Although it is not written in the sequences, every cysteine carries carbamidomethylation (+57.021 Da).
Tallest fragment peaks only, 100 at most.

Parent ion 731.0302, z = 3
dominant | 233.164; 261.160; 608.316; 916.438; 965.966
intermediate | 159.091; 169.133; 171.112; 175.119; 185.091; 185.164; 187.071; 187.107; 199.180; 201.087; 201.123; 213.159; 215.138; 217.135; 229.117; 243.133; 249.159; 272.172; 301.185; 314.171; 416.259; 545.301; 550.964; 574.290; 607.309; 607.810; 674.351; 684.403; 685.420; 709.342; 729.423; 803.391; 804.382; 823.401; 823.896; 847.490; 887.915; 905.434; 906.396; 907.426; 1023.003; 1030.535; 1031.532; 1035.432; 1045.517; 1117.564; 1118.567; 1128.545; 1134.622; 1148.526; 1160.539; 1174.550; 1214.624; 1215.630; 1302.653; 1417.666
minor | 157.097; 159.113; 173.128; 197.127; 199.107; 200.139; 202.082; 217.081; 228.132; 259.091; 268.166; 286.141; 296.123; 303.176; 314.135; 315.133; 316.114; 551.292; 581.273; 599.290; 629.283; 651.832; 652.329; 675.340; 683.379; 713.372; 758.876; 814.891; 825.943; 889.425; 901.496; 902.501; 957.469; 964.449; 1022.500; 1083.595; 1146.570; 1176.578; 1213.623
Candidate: FLVGEEVDKEELEEEIQR (secure, 99%)
Modifications: none
Calculated mass: 2190.0692 Da
Intensity explained: 57%
Cleavages seen: 16 of 17
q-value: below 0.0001
Organism: Aquifex aeolicus
Observed mass: 2190.069 Da
Order not fixed by the main ion series: E11-L12
Peak assignments: y(1) at 175.119 | y(2) at 303.176 | y(3) at 416.259 | y(4) at 545.301 | y(5) at 674.351 | y(6) at 803.391 | y(8) at 1045.517 | y(9) at 1174.550 | y(10) at 1302.653 | y(10)++ at 651.832 | y(11) at 1417.666 | y(11)++ at 709.342 | y(12)++ at 758.876 | y(13)++ at 823.401 | y(14)++ at 887.915 | y(15)++ at 916.438 | y(16)++ at 965.966 | y(17)++ at 1022.500 | b(2) at 261.160 | b(6) at 675.340 | b(8) at 889.425 | b(10) at 1146.570 | b(14)++ at 823.896 | y(15)-H2O++ at 907.426 | y(16)-NH3++ at 957.469 | b(10)-H2O at 1128.545 | b(14)-H2O++ at 814.891 | a(2) at 233.164 | a(10) at 1118.567 | internal VG at 157.097 | internal LV-CO at 185.164 | internal GE at 187.071 | internal EV-CO at 201.123 | internal LV at 213.159 | internal EL-CO at 215.138 | internal EV at 229.117 | internal EL at 243.133 | internal EE at 259.091 | internal VGE at 286.141 | internal GEE at 316.114 | y(10)++ 13C at 652.329 | y(17)++ 13C at 1023.003

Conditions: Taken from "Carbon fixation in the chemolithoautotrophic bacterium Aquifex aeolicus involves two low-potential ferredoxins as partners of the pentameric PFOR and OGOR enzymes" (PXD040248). The sample was prepared from Aquifex aeolicus. Experimental condition: strain: VF5; material: cells; medium: SME mineral medium with thiosulfate under H2/CO2; time: late exponential phase; extract: total protein extract (5% SDS), S-Trap digestion. The protease here was trypsin. Note that the data were acquired on Q Exactive with HCD fragmentation.